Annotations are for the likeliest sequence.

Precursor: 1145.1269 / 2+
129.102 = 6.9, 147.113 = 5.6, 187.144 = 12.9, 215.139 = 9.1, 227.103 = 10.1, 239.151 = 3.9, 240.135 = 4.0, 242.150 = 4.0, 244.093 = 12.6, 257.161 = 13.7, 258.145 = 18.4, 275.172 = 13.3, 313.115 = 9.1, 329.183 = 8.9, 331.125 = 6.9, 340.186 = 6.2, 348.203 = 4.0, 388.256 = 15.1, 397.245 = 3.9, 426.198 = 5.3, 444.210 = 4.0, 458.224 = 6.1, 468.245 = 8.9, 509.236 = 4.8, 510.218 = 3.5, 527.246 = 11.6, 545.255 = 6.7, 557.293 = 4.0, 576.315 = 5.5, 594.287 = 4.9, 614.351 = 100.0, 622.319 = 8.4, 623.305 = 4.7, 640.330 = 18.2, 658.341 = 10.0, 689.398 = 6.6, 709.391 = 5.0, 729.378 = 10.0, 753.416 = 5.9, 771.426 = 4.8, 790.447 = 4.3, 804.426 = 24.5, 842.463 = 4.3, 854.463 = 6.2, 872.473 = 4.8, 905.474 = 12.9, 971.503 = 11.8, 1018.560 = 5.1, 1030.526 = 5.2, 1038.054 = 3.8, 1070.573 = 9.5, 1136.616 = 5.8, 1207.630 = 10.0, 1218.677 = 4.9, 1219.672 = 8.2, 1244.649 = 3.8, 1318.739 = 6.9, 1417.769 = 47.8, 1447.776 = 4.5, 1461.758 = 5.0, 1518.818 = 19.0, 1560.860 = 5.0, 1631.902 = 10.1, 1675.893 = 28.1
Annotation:
m/z 147.113: y1
m/z 275.172: y2
m/z 388.256: y3
m/z 614.351: y5
m/z 729.378: y6
m/z 842.463: y7
m/z 971.503: y8
m/z 1070.573: y9
m/z 1207.630: y10
m/z 1417.769: y12
m/z 709.391: y12++
m/z 1518.818: y13
m/z 1631.902: y14
m/z 1038.054: y18++
m/z 215.139: b2
m/z 329.183: b3
m/z 458.224: b4
m/z 545.255: b5
m/z 658.341: b6
m/z 771.426: b7
m/z 872.473: b8
m/z 1219.672: b11
m/z 1318.739: b12
m/z 1447.776: b13
m/z 1560.860: b14
m/z 1675.893: b15
m/z 129.102: y1-H2O
m/z 257.161: y2-H2O
m/z 258.145: y2-NH3
m/z 527.246: b5-H2O
m/z 640.330: b6-H2O
m/z 753.416: b7-H2O
m/z 854.463: b8-H2O
m/z 187.144: a2
m/z 1136.616: parent-NH3++
m/z 227.103: int PE
m/z 242.150: int IQ
m/z 244.093: int NQ(+0.98)
m/z 313.115: int NQ(+0.98)S-H2O
m/z 331.125: int NQ(+0.98)S
m/z 340.186: int PEI
m/z 348.203: int PLH
m/z 444.210: int INQ(+0.98)S
m/z 468.245: int PEIQ
m/z 576.315: int PLHVE
m/z 689.398: int PLHVEI
Rank 1: TINQ(+0.98)SLLTPLHVEIDPEIQK [95%]
Mods: deamidation on Q4 | Formula: C102H169N25O34 | Calculated mass: 2288.2264 Da | Mass error: +5.6 ppm | Bond coverage: 16 of 19 | Source protein: Keratin, type II cytoskeletal 4 (KRT4, P19013) | Order taken from the database: T1-I2, P9-L10, P16-E17

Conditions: The material is from Homo sapiens. Sample details: material: stimulated saliva; extract: LysC and trypsin digest; method: nano-LC C18 reversed phase, Q Exactive HF, top12 DDA HCD. Fragment ions were generated by HCD.